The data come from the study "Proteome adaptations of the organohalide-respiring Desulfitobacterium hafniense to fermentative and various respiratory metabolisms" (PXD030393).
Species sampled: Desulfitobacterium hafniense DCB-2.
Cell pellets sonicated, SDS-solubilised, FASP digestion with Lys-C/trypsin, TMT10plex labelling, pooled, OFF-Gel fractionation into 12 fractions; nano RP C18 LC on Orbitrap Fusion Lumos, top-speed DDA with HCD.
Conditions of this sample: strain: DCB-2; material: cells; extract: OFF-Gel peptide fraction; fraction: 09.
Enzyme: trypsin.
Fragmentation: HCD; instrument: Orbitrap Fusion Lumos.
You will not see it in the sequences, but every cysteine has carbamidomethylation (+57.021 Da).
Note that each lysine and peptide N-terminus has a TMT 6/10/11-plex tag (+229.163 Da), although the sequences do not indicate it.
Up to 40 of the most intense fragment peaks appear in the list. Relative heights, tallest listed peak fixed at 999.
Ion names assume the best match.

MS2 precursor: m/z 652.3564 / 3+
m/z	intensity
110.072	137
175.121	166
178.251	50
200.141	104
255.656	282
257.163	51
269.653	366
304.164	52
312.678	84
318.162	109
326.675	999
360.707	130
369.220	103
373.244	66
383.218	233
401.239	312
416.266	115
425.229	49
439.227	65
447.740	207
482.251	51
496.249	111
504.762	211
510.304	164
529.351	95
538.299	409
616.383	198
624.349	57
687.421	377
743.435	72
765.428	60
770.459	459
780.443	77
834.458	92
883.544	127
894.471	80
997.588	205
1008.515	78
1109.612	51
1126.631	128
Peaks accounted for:
175.12,y(1)
416.27,y(4)
529.35,y(5)
616.38,y(6)
687.42,y(7)
834.46,y(8)
401.24,b(2)
538.30,b(3)
269.65,b(3)++
326.68,b(4)++
765.43,b(5)
383.22,b(5)++
894.47,b(6)
447.74,b(6)++
1008.52,b(7)
504.76,b(7)++
257.16,y(2)-NH3
770.46,y(8)-CH4SO
883.54,y(9)-CH4SO
997.59,y(10)-CH4SO
1126.63,y(11)-CH4SO
318.16,b(4)-NH3++
439.23,b(6)-NH3++
496.25,b(7)-NH3++
373.24,a(2)
510.30,a(3)
110.07,imm H
First choice: GNHNLENIM(ox)ASIAAVR
How sure: confident
Mods: oxidation on M9
Molecular formula: C79[13C]4H140N25[15N]O26S
Monoisotopic mass: 1954.0257 Da
Explained intensity: 83%
Residues the ladder does not order: G1-N2, A13-V15